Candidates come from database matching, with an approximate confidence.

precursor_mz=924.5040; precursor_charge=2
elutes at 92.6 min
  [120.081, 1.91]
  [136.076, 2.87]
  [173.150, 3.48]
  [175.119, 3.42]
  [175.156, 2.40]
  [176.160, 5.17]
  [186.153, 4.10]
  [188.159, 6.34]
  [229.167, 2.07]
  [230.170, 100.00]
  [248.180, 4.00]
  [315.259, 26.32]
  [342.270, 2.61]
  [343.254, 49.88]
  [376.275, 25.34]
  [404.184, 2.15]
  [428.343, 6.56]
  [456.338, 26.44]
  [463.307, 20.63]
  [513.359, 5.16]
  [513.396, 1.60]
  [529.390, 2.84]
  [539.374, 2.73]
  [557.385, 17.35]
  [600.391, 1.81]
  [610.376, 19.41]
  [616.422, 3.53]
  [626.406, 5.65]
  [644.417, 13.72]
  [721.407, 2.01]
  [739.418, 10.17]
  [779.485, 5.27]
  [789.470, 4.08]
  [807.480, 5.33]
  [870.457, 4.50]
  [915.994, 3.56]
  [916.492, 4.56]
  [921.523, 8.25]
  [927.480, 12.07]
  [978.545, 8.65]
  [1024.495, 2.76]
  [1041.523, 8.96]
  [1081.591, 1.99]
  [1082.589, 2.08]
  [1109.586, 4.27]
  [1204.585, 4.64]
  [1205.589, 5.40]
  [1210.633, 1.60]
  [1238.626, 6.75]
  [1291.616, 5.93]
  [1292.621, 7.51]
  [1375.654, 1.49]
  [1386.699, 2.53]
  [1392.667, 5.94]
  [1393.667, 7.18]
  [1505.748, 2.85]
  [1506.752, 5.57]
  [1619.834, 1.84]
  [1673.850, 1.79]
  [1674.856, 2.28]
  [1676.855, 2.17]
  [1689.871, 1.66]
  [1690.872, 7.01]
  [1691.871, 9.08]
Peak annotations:
376.275 → y1
463.307 → y2
610.376 → y3
739.418 → y4
870.457 → y5
927.480 → y6
1041.523 → y7
1204.585 → y8
1291.616 → y9
1392.667 → y10
1505.748 → y11
343.254 → b1
456.338 → b2
557.385 → b3
644.417 → b4
807.480 → b5
921.523 → b6
978.545 → b7
1109.586 → b8
1238.626 → b9
721.407 → y4-H2O
1024.495 → y7-NH3
539.374 → b3-H2O
626.406 → b4-H2O
789.470 → b5-H2O
315.259 → a1
428.343 → a2
529.390 → a3
616.422 → a4
779.485 → a5
1081.591 → a8
1210.633 → a9
915.994 → prec-NH3++
120.081 → imm(F)
136.076 → imm(Y)
230.170 → cleaved tag
916.492 → prec-NH3++ isotope
1082.589 → a8 isotope
1205.589 → y8 isotope
1292.621 → y9 isotope
1393.667 → y10 isotope
Top candidate: [+229.1629]-LLTSYNGMEFSK[+229.1629] - 99%
PTMs: a TMT 6/10/11-plex tag on the N-terminus and a TMT 6/10/11-plex tag on K12
Chemical formula: C78[13C]8H136N16[15N]2O24S
Calculated monoisotopic mass: 1846.9905 Da
Share of listed intensity explained: 85%
Bond coverage: 11 of 11
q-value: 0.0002
Species: Drosophila melanogaster
Residues whose order the peaks leave open: none

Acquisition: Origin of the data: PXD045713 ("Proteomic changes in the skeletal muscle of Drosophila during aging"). Sampled organism(s): Drosophila melanogaster. The sample: run type: fraction series; strain: w1118; material: thorax (skeletal muscle), male; mixed conditions: age 1 week and 8 weeks; fraction: 9. Digest: trypsin. The mass spectrometer used was Orbitrap Fusion, with HCD as the fragmentation method.